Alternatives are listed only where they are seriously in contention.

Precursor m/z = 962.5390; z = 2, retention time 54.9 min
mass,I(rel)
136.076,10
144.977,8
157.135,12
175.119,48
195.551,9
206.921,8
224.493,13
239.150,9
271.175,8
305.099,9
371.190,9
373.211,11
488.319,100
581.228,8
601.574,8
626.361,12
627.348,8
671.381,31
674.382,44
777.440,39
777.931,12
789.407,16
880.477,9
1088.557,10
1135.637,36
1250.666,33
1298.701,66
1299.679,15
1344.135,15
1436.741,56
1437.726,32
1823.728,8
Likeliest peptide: ALADVRPIAIDDADSIIR
Conf.: probable, 90%
Modifications: none
Molecular formula: C83H142N24O28
Theoretical neutral mass: 1923.0425 Da
Error: +10.9 ppm
Matched intensity: 69%
Measured neutral mass: 1923.063 Da
Stretches of unproven order: A1-D4, V5-R6, P7-I8, A9-D11, A13-D14, S15-I17
Interpreted peaks: y1 = 175.12; y4 = 488.32; y6 = 674.38; y7 = 789.41; y10 = 1088.56; y12 = 1298.70; y14++ = 777.44; b4 = 371.19; b6 = 626.36; b11 = 1135.64; b12 = 1250.67; b14 = 1436.74; y2-NH3 = 271.18; a2 = 157.14

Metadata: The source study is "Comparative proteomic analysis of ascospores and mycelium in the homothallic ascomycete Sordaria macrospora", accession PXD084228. In terms of species, the sample is from Sordaria macrospora. Conditions of this sample: genotype: wild type; medium: SWG medium. Digestion was done with trypsin. Which instrument and fragmentation? Q Exactive HF and HCD.